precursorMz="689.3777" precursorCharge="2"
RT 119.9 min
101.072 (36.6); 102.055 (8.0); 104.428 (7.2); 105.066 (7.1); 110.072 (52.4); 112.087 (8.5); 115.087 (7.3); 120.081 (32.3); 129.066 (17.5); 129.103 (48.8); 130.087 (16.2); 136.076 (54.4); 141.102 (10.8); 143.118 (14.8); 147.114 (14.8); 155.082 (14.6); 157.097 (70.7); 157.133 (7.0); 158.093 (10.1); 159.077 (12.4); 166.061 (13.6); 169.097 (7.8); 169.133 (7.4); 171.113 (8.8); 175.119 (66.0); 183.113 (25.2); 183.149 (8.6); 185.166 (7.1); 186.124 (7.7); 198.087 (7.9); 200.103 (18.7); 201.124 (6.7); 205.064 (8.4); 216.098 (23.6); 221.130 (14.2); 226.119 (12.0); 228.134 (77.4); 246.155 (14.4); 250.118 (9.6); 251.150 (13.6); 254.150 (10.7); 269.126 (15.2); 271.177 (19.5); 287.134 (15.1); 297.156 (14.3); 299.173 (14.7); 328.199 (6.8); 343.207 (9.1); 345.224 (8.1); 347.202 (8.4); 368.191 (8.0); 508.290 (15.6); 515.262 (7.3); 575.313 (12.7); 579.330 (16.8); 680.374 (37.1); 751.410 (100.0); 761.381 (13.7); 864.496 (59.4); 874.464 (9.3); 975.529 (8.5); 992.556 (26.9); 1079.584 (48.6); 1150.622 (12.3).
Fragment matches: 175.119 -> y1 +R, 246.155 -> y2 +A, 345.224 -> y3 +V, 508.290 -> y4 +Y, 579.330 -> y5 +A, 680.374 -> y6 +T, 751.410 -> y7 +A, 864.496 -> y8 +I, 992.556 -> y9 +Q, 1079.584 -> y10 +S, 1150.622 -> y11 +A, 157.097 -> b2 +VG, 228.134 -> b3 +A, 299.173 -> b4 +A, 158.093 -> y1-NH3, 328.199 -> y3-NH3, 975.529 -> y9-NH3, 368.191 -> b5-H2O, 129.103 -> a2, 271.177 -> a4, 129.066 -> GA internal, 143.118 -> VA-CO internal, 159.077 -> AS internal, 171.113 -> VA internal, 198.087 -> SQ-H2O internal, 200.103 -> GAA internal, 216.098 -> SQ internal, 269.126 -> ASQ-H2O internal, 287.134 -> ASQ internal, 101.072 -> imm(Q), 112.087 -> imm(R-NH3), 136.076 -> imm(Y)
Best hit: VGAASQIATAYVAR [0.99]
Molecular formula: C60H100N18O19; Theoretical neutral mass: 1376.7412 Da; Explained intensity: 69%; Cleavages seen: 12 of 13; Protein: Tripartite tricarboxylate transporter family receptor (L490_4003, A0ABR4RAA5); Residues: 71-84; Organism: Bordetella bronchiseptica; Neutral mass: 1376.741 Da; Residues the ladder does not order: V1-G2

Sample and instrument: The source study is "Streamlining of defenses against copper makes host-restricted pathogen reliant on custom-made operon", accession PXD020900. The analysed material came from Bordetella bronchiseptica. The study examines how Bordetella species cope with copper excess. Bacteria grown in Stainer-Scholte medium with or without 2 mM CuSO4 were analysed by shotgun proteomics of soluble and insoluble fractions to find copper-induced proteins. Sample details: material: cells; medium: Stainer-Scholte medium. Proteins were subjected to digestion with trypsin. These spectra were measured on Q Exactive.